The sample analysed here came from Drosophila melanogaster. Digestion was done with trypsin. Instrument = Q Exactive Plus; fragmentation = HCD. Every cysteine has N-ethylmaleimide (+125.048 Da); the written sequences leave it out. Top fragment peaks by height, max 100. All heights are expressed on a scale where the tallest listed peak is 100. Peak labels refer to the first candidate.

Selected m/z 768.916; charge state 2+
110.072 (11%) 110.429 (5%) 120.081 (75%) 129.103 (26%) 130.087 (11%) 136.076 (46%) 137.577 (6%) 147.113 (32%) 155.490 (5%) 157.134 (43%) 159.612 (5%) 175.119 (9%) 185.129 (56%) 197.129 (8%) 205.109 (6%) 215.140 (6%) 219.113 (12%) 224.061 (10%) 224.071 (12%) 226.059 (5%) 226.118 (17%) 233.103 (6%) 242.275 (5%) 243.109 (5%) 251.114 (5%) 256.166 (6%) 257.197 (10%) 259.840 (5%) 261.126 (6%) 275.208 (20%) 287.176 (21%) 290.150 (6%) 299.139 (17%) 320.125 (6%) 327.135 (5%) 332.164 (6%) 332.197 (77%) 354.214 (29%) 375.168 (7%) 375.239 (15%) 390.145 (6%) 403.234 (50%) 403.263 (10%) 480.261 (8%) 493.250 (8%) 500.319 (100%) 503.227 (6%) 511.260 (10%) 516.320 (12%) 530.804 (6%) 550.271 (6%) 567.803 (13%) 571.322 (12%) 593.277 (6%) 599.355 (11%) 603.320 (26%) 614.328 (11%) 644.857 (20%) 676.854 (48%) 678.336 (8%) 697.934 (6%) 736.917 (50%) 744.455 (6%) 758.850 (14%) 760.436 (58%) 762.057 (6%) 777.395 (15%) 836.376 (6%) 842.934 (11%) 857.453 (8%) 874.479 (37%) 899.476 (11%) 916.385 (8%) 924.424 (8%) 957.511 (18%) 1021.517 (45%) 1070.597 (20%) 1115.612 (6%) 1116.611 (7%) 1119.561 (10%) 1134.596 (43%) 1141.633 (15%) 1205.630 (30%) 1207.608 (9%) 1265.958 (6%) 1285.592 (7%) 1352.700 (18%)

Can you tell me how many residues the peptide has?
Length: 13 residues.

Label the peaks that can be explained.
147.11 -> y1 +K, 275.21 -> y2 +K, 403.26 -> y3 +Q, 500.32 -> y4 +P, 760.44 -> y6 +PY, 874.48 -> y7 +N, 1021.52 -> y8 +M[+15.9949], 511.26 -> y8^2+, 1134.60 -> y9 +L, 567.80 -> y9^2+, 1205.63 -> y10 +A, 603.32 -> y10^2+, 1352.70 -> y11 +F, 676.85 -> y11^2+, 185.13 -> b2 +AL, 332.20 -> b3 +F, 403.23 -> b4 +A, 516.32 -> b5 +L, 777.40 -> b7 +M[+15.9949]N, 129.10 -> y1-18, 130.09 -> y1-17, 257.20 -> y2-18, 857.45 -> y7-17, 957.51 -> y8-64, 1070.60 -> y9-64, 1141.63 -> y10-64, 571.32 -> y10-64^2+, 644.86 -> y11-64^2+, 599.36 -> b6-64, 157.13 -> a2, 375.24 -> a4, 736.92 -> p-64^2+, 219.11 -> FA internal, 226.12 -> PQ internal, 261.13 -> LM[+15.9949] internal, 332.16 -> ALM[+15.9949] internal, 354.21 -> PQK internal, 375.17 -> LM[+15.9949]N internal, 614.33 -> PYPQK internal, 120.08 -> Imm-F, 136.08 -> Imm-Y

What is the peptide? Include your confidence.
ALFALM[+15.9949]NPYPQKK (0.99)

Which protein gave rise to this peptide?
Hypoxia up-regulated protein 1 (Grp170, O46067), residues 450 to 462.

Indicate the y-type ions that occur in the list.
y1, y2, y3, y4, y6, y7, y8, y9, y10 and y11.